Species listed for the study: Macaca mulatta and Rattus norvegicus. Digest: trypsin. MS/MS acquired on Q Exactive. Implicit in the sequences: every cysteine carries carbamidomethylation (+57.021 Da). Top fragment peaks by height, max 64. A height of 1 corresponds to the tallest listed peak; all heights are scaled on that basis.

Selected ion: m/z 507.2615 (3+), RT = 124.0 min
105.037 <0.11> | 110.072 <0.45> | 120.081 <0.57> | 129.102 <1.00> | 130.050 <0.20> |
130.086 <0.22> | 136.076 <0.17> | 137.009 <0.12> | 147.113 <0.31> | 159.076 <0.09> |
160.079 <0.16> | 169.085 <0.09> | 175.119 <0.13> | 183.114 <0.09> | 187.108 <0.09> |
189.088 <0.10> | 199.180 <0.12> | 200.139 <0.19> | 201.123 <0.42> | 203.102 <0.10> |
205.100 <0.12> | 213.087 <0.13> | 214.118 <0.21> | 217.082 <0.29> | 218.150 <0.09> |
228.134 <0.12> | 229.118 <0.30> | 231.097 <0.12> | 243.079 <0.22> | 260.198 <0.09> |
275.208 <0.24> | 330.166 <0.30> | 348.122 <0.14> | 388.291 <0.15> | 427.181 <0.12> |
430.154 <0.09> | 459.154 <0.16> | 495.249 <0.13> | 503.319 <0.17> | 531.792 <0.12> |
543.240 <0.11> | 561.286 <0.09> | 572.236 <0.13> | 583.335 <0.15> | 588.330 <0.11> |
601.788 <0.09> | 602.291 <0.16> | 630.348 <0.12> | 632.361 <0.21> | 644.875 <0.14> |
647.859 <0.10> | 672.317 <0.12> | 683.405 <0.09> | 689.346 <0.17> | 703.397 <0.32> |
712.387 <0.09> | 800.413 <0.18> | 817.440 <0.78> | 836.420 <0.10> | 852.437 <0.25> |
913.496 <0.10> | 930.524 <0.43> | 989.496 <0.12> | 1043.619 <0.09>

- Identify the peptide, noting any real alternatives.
  1) [Acetyl]-SMTDLLNAEDIKK, probability 99%

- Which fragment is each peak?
  y1-H2O+ at 129.102, b1+ at 130.050, y1-NH3+ at 130.086, y1+ at 147.113, b2-H2O+ at 243.079, y2+ at 275.208, int. TDL at 330.166, int. MTD at 348.122, y3+ at 388.291, int. NAED at 430.154, b4-H2O+ at 459.154, y4+ at 503.319, b5-H2O+ at 572.236, y11++ at 630.348, y5+ at 632.361, y6+ at 703.397, y7-NH3+ at 800.413, y7+ at 817.440, y8-NH3+ at 913.496, y8+ at 930.524

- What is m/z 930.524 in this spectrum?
  The signal at m/z 930.524 corresponds to y8+, namely the last 8 residues (LNAEDIKK), charge 1+.

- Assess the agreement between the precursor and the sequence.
  Theory gives m/z 507.2606; the error is then +1.8 ppm.

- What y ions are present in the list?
  y1, y2, y3, y4, y5, y6, y7, y8 and y11.